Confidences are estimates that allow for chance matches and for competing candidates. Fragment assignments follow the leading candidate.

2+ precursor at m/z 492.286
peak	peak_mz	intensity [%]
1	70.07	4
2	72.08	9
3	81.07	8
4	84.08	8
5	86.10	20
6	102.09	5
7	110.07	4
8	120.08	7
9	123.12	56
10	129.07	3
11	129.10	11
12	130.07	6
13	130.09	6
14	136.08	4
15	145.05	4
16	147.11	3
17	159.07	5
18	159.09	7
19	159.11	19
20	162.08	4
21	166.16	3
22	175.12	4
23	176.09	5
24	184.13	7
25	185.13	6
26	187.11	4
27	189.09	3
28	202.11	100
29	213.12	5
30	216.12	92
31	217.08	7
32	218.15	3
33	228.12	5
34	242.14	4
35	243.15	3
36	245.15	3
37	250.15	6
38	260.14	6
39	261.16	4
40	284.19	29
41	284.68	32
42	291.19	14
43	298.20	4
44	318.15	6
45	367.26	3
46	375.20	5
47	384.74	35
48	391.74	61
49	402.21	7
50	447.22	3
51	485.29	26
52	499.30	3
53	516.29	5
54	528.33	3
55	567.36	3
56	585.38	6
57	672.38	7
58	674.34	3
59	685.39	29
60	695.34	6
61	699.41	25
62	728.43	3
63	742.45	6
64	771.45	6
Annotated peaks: imm. V = 72.08, y1 = 175.12, a2 = 185.13, b2 = 213.12, y6 = 516.29, y8 = 672.38, y9 = 771.45
Peptide: [+42.0106]-AVVGVVAGGGR, doubtful, 30%
Precursor neutral mass: 982.557 Da

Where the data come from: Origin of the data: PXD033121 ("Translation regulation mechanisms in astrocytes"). Species: Mus musculus. For digestion, trypsin was used. Tandem mass spectra were obtained on Q Exactive HF by means of HCD fragmentation.